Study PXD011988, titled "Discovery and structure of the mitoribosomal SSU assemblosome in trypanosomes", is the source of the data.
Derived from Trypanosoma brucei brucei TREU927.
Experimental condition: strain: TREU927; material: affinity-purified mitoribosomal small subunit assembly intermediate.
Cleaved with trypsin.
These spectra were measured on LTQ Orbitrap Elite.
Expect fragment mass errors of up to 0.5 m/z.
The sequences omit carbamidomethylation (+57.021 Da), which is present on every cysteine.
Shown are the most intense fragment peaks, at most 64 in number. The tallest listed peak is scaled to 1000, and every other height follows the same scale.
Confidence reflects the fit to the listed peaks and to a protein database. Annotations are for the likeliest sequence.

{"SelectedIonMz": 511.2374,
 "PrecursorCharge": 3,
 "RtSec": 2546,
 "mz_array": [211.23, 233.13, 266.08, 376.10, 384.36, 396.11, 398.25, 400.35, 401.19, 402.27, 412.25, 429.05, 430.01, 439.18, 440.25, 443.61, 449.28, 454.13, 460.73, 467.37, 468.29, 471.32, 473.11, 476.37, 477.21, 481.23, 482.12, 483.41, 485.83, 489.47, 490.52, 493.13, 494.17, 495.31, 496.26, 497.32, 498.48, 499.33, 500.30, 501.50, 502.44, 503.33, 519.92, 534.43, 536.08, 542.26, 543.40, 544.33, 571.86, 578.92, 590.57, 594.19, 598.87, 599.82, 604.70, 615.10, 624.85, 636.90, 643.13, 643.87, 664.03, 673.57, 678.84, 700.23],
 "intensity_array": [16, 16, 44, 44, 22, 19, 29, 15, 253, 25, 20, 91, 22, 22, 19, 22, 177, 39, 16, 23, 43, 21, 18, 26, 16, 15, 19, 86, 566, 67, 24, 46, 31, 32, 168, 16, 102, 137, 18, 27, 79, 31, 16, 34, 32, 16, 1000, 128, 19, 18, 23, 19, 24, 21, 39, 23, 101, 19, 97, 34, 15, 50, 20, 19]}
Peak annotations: [(485.83, "y8^2"), (543.40, "y9^2"), (624.85, "y10^2"), (673.57, "y11^2"), (266.08, "b3-18"), (429.05, "b4-18"), (430.01, "b4-18 13C")]
Candidate: EGPYDGHWSWLGK 95%
Mods: none
Molecular formula: C72H94N18O20
Precursor error: +0.8 ppm
Share of listed intensity explained: 44%
Cleavages seen: 4 of 12
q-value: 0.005
Neutral mass: 1530.690 Da